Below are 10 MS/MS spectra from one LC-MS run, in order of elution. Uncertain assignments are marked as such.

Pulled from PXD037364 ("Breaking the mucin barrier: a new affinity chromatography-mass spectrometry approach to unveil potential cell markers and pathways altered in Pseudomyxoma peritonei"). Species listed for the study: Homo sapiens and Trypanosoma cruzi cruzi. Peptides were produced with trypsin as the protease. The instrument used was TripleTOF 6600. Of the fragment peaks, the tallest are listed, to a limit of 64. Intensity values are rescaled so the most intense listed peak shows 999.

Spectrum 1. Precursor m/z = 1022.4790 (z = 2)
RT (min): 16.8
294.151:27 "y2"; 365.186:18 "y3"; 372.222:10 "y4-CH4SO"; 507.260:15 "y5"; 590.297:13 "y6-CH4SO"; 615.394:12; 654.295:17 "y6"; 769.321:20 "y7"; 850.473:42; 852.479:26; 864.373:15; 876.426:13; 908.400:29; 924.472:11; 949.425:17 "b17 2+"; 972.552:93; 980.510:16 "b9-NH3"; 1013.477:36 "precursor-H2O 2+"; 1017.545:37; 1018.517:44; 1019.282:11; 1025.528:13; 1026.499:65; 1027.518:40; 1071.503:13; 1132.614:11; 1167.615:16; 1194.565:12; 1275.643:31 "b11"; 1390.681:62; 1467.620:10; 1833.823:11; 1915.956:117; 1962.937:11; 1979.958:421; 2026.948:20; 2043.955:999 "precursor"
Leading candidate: AKLAEQAERYDDM(ox)AAAM(ox)K 90%
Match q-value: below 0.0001

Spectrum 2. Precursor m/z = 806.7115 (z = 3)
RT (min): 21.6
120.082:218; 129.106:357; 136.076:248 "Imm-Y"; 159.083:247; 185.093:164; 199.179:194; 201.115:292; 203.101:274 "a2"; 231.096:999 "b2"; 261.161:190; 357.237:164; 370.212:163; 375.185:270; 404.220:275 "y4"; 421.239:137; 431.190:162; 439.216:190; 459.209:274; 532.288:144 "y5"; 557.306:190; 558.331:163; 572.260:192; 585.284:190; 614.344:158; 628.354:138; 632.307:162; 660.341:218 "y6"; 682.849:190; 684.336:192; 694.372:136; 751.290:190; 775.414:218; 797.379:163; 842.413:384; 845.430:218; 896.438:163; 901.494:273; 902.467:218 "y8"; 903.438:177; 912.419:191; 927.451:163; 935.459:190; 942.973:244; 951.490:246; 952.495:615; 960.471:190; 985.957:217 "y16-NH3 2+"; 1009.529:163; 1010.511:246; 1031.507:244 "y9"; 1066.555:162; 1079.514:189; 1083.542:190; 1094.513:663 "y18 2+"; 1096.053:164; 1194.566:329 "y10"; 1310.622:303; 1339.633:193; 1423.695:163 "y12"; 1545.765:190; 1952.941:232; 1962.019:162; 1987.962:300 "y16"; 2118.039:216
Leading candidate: TEAESWYQTKYEELQQTAGR 90%
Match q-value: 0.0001

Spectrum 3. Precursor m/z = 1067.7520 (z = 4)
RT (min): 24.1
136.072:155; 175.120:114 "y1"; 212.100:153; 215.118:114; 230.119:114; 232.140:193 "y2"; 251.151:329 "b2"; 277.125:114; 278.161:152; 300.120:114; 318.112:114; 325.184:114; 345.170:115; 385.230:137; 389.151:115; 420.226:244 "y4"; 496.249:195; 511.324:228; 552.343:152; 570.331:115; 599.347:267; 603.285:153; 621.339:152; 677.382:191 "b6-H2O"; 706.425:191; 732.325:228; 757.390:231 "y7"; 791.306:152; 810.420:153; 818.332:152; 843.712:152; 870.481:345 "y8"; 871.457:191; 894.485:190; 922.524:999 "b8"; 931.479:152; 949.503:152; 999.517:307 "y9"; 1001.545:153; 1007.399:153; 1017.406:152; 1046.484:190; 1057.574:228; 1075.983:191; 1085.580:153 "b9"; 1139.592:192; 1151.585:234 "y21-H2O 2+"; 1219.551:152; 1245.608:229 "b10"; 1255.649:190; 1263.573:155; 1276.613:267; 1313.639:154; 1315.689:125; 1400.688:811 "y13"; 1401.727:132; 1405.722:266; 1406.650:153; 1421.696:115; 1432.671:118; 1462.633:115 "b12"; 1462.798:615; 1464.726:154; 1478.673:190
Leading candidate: IHFISPNIYC(cam)C(cam)GAGTAADTDM(ox)TTQLISSNLELHSLSTGR 90%
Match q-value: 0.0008

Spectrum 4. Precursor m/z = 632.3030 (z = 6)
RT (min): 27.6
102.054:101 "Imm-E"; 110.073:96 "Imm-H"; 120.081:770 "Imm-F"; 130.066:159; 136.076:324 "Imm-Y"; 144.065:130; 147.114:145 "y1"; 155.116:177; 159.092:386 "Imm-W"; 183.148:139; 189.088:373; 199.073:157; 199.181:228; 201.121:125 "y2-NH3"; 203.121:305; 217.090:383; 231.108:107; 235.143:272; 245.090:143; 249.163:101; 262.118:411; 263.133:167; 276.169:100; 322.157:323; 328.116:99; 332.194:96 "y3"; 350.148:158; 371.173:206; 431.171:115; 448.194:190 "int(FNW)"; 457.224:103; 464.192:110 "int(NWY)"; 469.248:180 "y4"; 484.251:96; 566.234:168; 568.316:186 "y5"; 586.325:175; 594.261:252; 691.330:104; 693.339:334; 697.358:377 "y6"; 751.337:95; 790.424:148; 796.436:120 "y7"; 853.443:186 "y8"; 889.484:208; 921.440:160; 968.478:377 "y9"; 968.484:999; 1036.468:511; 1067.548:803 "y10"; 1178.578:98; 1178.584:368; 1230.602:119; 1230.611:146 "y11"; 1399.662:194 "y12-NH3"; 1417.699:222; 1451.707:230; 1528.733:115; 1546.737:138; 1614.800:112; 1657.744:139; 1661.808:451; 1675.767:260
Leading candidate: TPEVTC(cam)VVVDVSQEDPEVQFNWYVDGVEVHNAK 90%
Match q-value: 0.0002

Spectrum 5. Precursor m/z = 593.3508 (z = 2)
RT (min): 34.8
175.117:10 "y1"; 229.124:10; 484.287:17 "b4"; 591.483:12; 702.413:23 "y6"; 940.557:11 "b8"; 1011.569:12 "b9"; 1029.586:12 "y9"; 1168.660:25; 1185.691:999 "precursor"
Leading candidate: RVLDELTLAR 90%
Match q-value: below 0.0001

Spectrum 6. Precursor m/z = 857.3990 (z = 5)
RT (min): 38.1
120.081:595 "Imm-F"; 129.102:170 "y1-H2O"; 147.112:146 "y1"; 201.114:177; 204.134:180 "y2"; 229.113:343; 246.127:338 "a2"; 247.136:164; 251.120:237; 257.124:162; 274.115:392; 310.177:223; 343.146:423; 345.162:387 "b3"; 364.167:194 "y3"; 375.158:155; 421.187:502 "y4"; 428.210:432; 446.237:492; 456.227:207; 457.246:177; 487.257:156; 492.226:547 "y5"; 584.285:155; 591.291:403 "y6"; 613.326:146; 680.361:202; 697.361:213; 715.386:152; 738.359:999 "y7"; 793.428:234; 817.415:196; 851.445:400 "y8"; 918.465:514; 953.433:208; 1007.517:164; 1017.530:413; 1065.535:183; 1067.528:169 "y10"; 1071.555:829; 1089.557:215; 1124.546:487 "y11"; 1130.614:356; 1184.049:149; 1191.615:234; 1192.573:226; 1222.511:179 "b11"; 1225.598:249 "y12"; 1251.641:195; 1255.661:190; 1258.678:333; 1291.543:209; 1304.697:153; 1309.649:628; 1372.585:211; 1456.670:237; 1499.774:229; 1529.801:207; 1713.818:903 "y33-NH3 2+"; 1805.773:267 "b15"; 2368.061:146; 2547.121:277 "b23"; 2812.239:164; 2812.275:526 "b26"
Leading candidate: C(cam)LATPC(cam)HTSGHIC(cam)YFVSKPGGSEPPAVFTGDTLFVAGC(cam)GK 90%
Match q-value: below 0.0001

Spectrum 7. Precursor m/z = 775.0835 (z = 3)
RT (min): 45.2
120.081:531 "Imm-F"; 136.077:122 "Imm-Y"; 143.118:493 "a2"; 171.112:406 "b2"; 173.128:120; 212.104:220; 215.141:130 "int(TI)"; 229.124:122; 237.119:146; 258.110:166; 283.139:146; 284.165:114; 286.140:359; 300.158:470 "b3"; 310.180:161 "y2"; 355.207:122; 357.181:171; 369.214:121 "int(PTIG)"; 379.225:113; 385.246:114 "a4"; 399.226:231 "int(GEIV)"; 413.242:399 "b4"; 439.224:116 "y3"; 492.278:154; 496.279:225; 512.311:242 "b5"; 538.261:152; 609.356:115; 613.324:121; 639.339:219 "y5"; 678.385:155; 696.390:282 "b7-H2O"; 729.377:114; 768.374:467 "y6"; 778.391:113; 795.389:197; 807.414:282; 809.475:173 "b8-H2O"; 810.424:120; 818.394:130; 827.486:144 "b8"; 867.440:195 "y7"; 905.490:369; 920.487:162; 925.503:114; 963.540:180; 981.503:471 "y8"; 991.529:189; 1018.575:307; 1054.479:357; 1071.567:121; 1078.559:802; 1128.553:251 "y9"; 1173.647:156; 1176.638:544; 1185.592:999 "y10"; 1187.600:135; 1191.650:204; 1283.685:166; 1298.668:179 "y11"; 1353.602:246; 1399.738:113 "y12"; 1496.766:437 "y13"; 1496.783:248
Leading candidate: LGEIVTTIPTIGFNVETVEYK 99%
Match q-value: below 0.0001

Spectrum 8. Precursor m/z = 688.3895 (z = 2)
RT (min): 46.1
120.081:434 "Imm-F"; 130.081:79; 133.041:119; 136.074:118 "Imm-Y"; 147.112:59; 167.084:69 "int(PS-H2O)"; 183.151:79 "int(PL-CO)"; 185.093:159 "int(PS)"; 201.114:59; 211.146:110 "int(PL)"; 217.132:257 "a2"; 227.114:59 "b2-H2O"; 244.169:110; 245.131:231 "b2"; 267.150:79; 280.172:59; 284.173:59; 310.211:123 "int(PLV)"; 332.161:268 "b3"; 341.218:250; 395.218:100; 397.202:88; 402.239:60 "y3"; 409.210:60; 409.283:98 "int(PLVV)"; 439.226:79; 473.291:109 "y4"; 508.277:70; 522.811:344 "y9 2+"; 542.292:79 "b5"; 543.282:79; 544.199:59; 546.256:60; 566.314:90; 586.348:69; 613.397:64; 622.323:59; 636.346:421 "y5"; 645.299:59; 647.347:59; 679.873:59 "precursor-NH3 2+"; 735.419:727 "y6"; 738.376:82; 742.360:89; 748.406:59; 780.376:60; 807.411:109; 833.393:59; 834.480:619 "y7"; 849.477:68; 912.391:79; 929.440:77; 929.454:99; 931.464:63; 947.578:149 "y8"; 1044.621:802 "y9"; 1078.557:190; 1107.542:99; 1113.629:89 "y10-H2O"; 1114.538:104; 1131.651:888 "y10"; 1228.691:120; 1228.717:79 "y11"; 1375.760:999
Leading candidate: FPSPLVVYANIR 99%
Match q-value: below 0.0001

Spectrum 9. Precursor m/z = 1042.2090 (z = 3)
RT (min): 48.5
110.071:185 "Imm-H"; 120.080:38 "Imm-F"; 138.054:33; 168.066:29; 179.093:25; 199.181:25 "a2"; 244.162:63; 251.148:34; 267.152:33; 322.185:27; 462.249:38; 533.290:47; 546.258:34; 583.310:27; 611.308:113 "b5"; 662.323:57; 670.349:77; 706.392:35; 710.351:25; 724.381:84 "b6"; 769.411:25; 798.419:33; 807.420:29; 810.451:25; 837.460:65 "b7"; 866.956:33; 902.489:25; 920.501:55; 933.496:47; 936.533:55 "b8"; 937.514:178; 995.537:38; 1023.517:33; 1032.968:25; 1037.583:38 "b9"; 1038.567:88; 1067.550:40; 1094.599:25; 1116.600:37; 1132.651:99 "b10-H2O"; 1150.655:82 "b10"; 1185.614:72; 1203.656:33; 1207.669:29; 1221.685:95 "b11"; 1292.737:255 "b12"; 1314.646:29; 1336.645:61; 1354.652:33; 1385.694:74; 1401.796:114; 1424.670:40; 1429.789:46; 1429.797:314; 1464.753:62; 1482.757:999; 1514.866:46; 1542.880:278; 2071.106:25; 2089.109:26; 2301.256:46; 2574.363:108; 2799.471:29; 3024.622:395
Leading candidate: LLSHC(cam)LLVTLAARFPADFTAEAHAAWDK 90%
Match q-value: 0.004

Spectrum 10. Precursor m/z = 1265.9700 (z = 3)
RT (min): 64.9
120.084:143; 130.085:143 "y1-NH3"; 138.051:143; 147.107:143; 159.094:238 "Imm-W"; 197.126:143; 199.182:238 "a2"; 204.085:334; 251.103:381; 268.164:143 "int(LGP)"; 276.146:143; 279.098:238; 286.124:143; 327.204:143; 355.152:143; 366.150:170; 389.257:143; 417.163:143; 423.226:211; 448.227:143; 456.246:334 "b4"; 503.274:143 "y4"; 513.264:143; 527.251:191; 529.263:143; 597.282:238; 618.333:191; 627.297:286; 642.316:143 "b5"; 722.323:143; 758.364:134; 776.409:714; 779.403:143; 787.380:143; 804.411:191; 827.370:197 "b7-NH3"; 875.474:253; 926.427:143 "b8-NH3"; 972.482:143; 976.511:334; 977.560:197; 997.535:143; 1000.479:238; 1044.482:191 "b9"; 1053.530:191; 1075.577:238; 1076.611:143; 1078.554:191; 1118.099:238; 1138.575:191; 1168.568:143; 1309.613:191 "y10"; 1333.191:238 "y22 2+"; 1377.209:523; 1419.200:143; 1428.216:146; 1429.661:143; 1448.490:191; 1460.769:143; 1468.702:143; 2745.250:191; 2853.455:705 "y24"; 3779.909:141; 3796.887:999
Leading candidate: LLDNWDSVTSTFSKLREQLGPVTQEFWDNLEK 60%